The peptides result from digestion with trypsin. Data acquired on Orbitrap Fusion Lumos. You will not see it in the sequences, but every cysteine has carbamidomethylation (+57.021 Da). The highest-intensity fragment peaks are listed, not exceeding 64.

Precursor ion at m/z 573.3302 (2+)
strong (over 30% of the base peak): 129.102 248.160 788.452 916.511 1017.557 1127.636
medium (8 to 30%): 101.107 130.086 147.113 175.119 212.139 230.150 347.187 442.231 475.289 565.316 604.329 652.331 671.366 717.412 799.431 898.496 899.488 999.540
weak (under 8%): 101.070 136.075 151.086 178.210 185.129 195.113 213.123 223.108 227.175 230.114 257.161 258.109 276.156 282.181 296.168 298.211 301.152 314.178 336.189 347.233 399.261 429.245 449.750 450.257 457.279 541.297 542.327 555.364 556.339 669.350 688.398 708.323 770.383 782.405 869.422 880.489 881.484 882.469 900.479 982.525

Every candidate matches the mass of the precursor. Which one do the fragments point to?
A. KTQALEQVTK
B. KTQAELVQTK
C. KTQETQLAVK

The answer is A.

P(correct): 0.99
What each peak is: y1-H2O 129.102, y9 1017.557, y8 916.511, y7 788.452, y2 248.160, y1 147.113, y8-NH3 899.488, b8 898.496, b9 999.540, b7 799.431, y5 604.329, b2 230.150, y6 717.412, b6 671.366, y4 475.289, y1-NH3 130.086, b2-H2O 212.139, a1 101.107, int(QALE) 442.231, int(TQA) 301.152, b8^2 449.750, immonium Q 101.070, b5 542.327, int(AL) 185.129, int(TQ) 230.114, y3 347.233, int(EQ) 258.109, y4-H2O 457.279, b4 429.245, b7-NH3 782.405, b2-NH3 213.123, b6^2 336.189, b9-NH3 982.525, b8-H2O 880.489